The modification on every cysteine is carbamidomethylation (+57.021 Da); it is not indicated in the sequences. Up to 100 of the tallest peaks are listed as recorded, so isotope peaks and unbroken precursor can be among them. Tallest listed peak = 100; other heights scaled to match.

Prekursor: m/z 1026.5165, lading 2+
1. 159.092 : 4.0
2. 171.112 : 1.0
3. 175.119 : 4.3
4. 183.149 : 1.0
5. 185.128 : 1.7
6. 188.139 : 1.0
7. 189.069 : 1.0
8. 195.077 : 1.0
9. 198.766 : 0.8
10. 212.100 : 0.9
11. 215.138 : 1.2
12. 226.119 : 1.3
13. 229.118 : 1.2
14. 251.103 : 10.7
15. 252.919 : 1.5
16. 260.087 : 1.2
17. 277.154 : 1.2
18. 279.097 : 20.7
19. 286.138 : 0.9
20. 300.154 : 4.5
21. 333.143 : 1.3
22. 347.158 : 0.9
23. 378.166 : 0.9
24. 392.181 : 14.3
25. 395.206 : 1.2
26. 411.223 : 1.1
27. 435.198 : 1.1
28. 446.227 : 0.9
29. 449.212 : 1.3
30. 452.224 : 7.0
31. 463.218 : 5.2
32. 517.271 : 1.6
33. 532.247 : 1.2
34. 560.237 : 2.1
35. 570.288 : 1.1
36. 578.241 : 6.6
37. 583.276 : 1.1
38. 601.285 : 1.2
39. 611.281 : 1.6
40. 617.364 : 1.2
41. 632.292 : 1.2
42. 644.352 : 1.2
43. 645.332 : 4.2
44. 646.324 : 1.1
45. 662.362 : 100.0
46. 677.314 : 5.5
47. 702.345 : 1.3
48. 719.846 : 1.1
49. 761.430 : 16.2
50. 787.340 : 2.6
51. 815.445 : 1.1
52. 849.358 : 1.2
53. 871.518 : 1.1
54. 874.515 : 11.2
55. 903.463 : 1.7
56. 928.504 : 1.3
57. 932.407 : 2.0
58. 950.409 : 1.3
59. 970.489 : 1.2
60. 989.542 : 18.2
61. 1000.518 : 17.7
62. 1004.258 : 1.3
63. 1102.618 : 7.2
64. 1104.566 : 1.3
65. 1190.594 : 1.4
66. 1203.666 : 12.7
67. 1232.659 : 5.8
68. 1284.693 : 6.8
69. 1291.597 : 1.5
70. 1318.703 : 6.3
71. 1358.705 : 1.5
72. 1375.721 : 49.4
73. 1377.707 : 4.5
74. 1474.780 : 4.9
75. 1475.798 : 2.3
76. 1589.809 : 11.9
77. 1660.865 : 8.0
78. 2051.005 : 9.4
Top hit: DYLADVGDTLDLVPIGGYR
How sure: 0.99
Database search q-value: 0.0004
Protein: DNA ligase (NEMVEDRAFT_v1g188209, A7SCK7)
Stretches of unproven order: D1-Y2, P14-I15, G17-Y18
Identified fragments: 171.112: internal IG | 175.119: y1 | 185.128: internal LA | 215.138: internal TL | 229.118: internal LD | 251.103: a2 | 277.154: internal YL | 279.097: b2 | 286.138: internal ADV | 300.154: internal LAD | 392.181: b3 | 395.206: y3 | 435.198: y4-NH3 | 452.224: y4 | 463.218: b4 | 560.237: b5-H2O | 578.241: b5 | 645.332: y6-NH3 | 662.362: y6 | 677.314: b6 | 761.430: y7 | 849.358: b8 | 874.515: y8 | 932.407: b9-H2O | 950.409: b9 | 989.542: y9 | 1102.618: y10 | 1203.666: y11 | 1291.597: b12 | 1318.703: y12 | 1358.705: y13-NH3 | 1375.721: y13 | 1474.780: y14 | 1589.809: y15 | 1660.865: y16

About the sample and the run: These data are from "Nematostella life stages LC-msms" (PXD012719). The sample was obtained from Nematostella vectensis. Cleavage enzyme: trypsin. MS used: Q Exactive. Fragments with a clear isotope pattern were recalculated as singly charged ions.